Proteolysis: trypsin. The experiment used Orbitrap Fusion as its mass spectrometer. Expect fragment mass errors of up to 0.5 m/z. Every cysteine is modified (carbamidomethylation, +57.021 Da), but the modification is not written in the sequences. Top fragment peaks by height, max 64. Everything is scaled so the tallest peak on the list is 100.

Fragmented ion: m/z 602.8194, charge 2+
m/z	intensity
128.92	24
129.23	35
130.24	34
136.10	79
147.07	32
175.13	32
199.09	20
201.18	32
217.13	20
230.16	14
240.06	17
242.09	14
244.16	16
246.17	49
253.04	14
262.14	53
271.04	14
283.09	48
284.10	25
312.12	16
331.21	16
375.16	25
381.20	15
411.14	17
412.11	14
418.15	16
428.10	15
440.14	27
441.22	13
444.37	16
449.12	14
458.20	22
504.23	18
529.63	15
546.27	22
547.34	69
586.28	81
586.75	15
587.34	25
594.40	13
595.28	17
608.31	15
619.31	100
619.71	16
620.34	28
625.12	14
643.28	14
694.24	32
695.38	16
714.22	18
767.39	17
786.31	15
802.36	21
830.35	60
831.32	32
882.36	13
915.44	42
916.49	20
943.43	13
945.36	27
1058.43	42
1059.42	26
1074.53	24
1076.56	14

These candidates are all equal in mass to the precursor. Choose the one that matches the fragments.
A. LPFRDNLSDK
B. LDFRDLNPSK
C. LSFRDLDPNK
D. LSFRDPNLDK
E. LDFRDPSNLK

It's D: LSFRDPNLDK. How many b and y ions match? 6 for A, 6 for B, 8 for C, 12 for D and 6 for E.

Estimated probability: 0.99
Identified fragments:
* 147.07 = y1
* 262.14 = y2
* 375.16 = y3
* 586.28 = y5
* 546.27 = y9++
* 201.18 = b2
* 504.23 = b4
* 619.31 = b5
* 830.35 = b7
* 943.43 = b8
* 1058.43 = b9
* 1074.53 = y9-NH3
* 802.36 = a7
* 831.32 = b7 M+1
* 1059.42 = b9 M+1